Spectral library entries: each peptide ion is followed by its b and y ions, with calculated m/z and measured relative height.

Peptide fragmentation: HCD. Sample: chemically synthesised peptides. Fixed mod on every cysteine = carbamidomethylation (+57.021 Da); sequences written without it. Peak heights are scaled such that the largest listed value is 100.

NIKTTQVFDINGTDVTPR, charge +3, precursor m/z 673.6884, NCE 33
175.119	28	y1
228.134	25	b2
272.172	24	y2
343.695	6	b6(2+)
356.229	8	b3
373.219	25	y3
457.277	7	b4
472.288	48	y4
524.277	6	b9(2+)
558.325	32	b5
587.315	43	y5
686.383	48	b6
688.362	32	y6
731.370	10	y13(2+)
745.384	69	y7
774.389	8	b14(2+)
785.452	28	b7
859.427	100	y8
874.447	10	b16(2+)
972.511	17	y9
1047.547	44	b9
1087.538	19	y10
1234.606	14	y11

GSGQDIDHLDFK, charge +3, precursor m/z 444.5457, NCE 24
145.061	21	b2
147.113	5	y1
202.082	1	b3
294.181	48	y2
330.141	1	b4
330.179	3	y5(2+)
387.693	3	y6(2+)
409.208	3	y3
444.235	21	y7(2+)
445.168	1	b5
501.748	27	y8(2+)
519.728	2	b10(2+)
522.292	3	y4
565.777	11	y9(2+)
593.262	1	b11(2+)
594.288	100	y10(2+)
637.804	2	y11(2+)
659.351	3	y5
774.378	5	y6
887.462	2	y7
1002.489	5	y8
1038.449	1	b10

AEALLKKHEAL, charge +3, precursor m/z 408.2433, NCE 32
132.102	30	y1
201.087	89	b2
203.139	18	y2
272.124	10	b3
332.182	3	y3
363.219	12	y6(2+)
385.208	1	b4
419.761	46	y7(2+)
446.274	31	b8(2+)
469.241	33	y4
476.303	35	y8(2+)
510.795	18	b9(2+)
511.821	100	y9(2+)
546.314	2	b10(2+)
576.343	48	y10(2+)
597.336	30	y5
725.430	49	y6
838.515	36	y7
891.541	3	b8
951.599	4	y8

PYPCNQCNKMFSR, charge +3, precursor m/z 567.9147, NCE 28
175.119	2	y1
261.123	11	b2
262.151	1	y2
409.219	2	y3
471.718	1	y7(2+)
540.260	4	y4
592.769	3	y9(2+)
668.355	1	y5
672.784	7	y10(2+)
721.310	100	y11(2+)
760.308	1	b6
782.398	1	y6
802.842	7	y12(2+)
942.428	1	y7
1070.487	1	y8
1184.530	2	y9